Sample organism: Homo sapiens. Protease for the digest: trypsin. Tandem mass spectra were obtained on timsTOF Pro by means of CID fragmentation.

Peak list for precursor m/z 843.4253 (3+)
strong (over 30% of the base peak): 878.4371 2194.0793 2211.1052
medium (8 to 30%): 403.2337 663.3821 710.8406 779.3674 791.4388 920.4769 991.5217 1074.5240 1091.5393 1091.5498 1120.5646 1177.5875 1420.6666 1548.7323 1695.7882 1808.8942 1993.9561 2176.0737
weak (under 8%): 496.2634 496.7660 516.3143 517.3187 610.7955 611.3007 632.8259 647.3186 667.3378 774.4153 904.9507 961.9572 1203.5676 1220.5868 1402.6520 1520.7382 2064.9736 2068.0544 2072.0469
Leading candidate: unknown
Observed mass: 2527.254 Da